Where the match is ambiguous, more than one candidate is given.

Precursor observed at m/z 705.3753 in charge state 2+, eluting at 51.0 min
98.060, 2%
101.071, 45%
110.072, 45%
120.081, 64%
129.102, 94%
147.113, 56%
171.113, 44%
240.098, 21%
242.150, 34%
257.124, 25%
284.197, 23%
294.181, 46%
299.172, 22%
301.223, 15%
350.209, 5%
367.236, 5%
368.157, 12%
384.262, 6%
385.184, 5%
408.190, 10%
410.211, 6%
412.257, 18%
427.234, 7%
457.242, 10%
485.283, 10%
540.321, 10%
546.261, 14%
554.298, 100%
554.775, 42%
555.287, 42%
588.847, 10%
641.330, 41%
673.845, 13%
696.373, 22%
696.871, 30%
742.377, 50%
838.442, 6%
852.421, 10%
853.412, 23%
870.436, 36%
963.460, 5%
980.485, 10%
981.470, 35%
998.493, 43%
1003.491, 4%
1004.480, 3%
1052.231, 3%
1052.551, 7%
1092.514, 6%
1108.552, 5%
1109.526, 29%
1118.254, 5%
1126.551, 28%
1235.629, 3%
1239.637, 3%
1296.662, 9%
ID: LGIQQQTSPYFK (99%)
Modifications: none
Formula: C65H100N16O19
Calculated mass: 1408.7351 Da
Mass error: +0.7 ppm
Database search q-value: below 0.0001
Species: Mus musculus
Observed mass: 1408.736 Da
Identified fragments: y1 at 147.113, y2 at 294.181, y3 at 457.242, y4 at 554.298, y5 at 641.330, y6 at 742.377, y7 at 870.436, y8 at 998.493, y9 at 1126.551, y10 at 1239.637, y11 at 1296.662, b2 at 171.113, b3 at 284.197, b4 at 412.257, y1-H2O at 129.102, y7-H2O at 852.421, y7-NH3 at 853.412, y8-H2O at 980.485, y8-NH3 at 981.470, y9-H2O at 1108.552, y9-NH3 at 1109.526, y9-H2O^2 at 554.775, b8-H2O at 838.442, a4 at 384.262, p-H2O^2 at 696.373, int. IQ at 242.150, int. QQ at 257.124, int. GIQ at 299.172, int. QQQ at 385.184, int. PYF at 408.190, imm Q at 101.071, imm F at 120.081, p-H2O^2+i at 696.871

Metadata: In terms of species, the sample is from Mus musculus. Nuclear extracts from 50 million cells, sonication and Benzonase digestion, overnight GFP-trap magnetic agarose immunoprecipitation, five washes. Experimental condition: material: nuclear extract; extract: GFP-trap immunoprecipitate. Digestion of the proteins employed trypsin. Spectra from Q Exactive HF-X, fragmentation method HCD.